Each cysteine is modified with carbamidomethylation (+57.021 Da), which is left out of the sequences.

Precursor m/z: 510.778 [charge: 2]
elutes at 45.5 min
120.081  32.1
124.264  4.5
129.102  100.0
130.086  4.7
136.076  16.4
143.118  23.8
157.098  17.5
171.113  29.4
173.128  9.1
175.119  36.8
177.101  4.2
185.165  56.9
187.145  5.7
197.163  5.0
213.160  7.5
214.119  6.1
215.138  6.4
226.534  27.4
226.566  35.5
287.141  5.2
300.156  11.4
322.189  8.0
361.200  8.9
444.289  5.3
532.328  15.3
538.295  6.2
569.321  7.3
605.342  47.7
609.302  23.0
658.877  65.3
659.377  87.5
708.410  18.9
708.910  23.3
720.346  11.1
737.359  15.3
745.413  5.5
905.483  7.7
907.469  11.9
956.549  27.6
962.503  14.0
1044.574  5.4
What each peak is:
- y1, 175.119
- y2, 322.189
- y5, 609.302
- y6, 737.359
- y8, 907.469
- b2, 171.113
- a2, 143.118
- immonium F, 120.081
Leading candidate: LGLQGTEFR - 99%
Modified residues: none; Calculated mass: 1019.5400 Da; Share of listed intensity explained: 21%; Backbone bonds with an ion: 6 of 8; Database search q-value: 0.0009; Neutral mass: 1019.541 Da
Probably mixed in: GVGLELGGKDPAYVR, 3+, precursor 510.95. Ions: b2 157.098, b3 214.119, y5 605.342, y8 905.483, y9 962.503

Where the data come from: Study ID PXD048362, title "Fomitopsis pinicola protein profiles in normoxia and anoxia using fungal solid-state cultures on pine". Sampled organism(s): Fomitopsis pinicola. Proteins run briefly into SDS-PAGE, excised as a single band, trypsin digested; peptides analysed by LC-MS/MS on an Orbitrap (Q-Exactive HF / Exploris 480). The protein sample was treated with trypsin for digestion. Source instrument: Orbitrap Exploris 480.